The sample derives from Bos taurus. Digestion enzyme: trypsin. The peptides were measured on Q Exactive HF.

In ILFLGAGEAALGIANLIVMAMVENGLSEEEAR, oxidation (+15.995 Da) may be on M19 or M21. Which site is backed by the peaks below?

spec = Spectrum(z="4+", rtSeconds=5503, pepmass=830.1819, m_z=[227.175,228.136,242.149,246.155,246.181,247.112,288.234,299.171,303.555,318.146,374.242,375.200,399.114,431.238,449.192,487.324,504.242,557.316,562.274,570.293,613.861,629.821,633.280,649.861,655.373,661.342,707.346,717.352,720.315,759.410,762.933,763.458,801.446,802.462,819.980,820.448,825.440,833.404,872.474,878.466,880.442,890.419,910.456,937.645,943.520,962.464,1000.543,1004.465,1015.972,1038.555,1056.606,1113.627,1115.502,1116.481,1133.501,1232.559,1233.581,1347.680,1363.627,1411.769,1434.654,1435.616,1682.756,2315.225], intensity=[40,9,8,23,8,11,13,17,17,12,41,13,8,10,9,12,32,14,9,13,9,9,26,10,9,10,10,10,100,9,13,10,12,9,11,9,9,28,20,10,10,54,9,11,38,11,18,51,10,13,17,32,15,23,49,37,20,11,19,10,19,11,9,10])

The modification is assigned to M19: ILFLGAGEAALGIANLIVM[Oxidation]AMVENGLSEEEAR. Localization to M19 is in line with y12 at 1363.627 and y13 at 1434.654; localization to M21 is not.

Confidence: 98%
What each peak is:
* 720.315 = y6
* 890.419 = y8
* 1004.465 = y9
* 1133.501 = y10
* 374.242 = b3
* 227.175 = b2
* 943.520 = b10
* 1232.559 = y11
* 504.242 = y4
* 1113.627 = b12
* 833.404 = y7
* 633.280 = y5
* 246.155 = y2
* 1116.481 = y10-NH3
* 872.474 = b9
* 1434.654 = y13
* 1363.627 = y12
* 299.171 = internal IAN
* 1056.606 = b11
* 1115.502 = y10-H2O
* 375.200 = y3
* 487.324 = b4
* 801.446 = b8
* 318.146 = internal VM[Oxidation]A
* 247.112 = internal VM[Oxidation]
* 1411.769 = b15
* 228.136 = internal NL
* 242.149 = internal LGA